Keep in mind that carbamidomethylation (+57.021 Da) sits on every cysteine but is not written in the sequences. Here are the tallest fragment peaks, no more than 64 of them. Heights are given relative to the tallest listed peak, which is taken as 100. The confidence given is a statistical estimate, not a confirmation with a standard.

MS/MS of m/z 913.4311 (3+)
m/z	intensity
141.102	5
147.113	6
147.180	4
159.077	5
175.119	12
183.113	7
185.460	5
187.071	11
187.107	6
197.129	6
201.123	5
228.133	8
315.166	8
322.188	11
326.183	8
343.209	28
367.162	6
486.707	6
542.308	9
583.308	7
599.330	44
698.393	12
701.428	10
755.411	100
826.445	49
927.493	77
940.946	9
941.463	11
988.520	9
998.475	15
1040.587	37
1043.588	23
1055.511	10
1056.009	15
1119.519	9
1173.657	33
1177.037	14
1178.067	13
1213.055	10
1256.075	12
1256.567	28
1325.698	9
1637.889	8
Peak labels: 175.119 (y1), 343.209 (y3), 542.308 (y5), 599.330 (y6), 698.393 (y7), 755.411 (y8), 826.445 (y9), 927.493 (y10), 1040.587 (y11), 1325.698 (y14), 940.946 (y18++), 998.475 (y19++), 1119.519 (y21++), 1177.037 (y22++), 1256.075 (y24++), 228.133 (b3), 315.166 (b4), 326.183 (y3-NH3), 159.077 (int. SA), 187.071 (int. AD), 187.107 (int. VS), 1256.567 (y24++ iso1)
Interpretation: AGVSADEIDECIMGEVLTAGVGQAPAR with a sodium ion in place of a proton (+21.982 Da) (unlocalised) (confidence 90%)
Measured neutral mass: 2737.271 Da

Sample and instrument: Proteins were cut into peptides with trypsin. Fragmentation mode: HCD.